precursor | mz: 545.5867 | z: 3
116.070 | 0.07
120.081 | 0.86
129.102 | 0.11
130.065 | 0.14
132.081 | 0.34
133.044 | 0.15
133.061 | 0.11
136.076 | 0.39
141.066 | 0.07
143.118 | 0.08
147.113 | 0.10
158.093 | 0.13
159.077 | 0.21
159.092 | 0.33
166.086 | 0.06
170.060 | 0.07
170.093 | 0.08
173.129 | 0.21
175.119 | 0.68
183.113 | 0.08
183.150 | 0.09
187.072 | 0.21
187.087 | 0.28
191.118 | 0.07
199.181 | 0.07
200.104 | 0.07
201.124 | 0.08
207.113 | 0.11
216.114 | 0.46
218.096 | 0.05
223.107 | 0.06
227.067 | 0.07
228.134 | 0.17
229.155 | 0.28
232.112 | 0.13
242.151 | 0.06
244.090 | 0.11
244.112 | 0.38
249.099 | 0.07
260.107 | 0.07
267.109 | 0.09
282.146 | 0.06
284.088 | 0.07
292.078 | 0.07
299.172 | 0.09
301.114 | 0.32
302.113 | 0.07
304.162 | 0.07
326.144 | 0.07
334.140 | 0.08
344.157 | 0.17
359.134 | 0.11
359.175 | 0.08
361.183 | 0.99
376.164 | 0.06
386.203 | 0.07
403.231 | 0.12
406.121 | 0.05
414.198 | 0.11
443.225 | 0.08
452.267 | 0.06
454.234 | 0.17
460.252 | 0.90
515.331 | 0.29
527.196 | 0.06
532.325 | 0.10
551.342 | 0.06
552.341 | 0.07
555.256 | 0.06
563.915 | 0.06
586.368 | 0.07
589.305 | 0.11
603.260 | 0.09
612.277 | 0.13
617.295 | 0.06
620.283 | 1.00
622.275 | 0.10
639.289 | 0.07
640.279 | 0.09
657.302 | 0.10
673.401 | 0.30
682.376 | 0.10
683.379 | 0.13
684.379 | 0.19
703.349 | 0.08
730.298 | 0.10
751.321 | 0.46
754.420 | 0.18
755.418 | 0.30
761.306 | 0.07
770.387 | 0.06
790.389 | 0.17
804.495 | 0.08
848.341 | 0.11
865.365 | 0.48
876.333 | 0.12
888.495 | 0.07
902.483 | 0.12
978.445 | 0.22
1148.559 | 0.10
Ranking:
1. GWDQGLLNMC[Carbamidomethyl]VGER, probability 99%
Elemental formula: C68H107N21O22S2; Calculated mass: 1633.7341 Da; Precursor error: +2.6 ppm; Cleavages seen: 11 of 13; Measured neutral mass: 1633.738 Da; Stretches of unproven order: G1-W2, G5-L6
Labelled peaks:
y(1)+ +R	175.119
y(2)+ +E	304.162
y(3)+ +G	361.183
y(4)+ +V	460.252
y(5)+ +C[Carbamidomethyl]	620.283
y(6)+ +M	751.321
y(6)++	376.164
y(7)+ +N	865.365
y(8)+ +L	978.445
y(10)+ +GL	1148.559
b(2)+ +GW	244.112
b(3)+ +D	359.134
b(6)+ +QGL	657.302
b(7)+ +L	770.387
y(1)-NH3+	158.093
y(3)-NH3+	344.157
y(4)-NH3+	443.225
y(5)-NH3+	603.260
y(7)-NH3+	848.341
b(5)-NH3+	527.196
b(6)-H2O+	639.289
b(6)-NH3+	640.279
a(2)+	216.114
internal-GE-CO	159.077
internal-GE	187.072
internal-LN	228.134
internal-C[Carbamidomethyl]V-CO	232.112
internal-C[Carbamidomethyl]V	260.107
internal-MC[Carbamidomethyl]	292.078
internal-QGL	299.172
internal-DQG	301.114
internal-WD	302.113
internal-LNM	359.175
internal-NMC[Carbamidomethyl]	406.121
internal-DQGL	414.198
immonium C(cam)	133.044
immonium W	159.092

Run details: Protease: trypsin. Tandem mass spectra were obtained by HCD.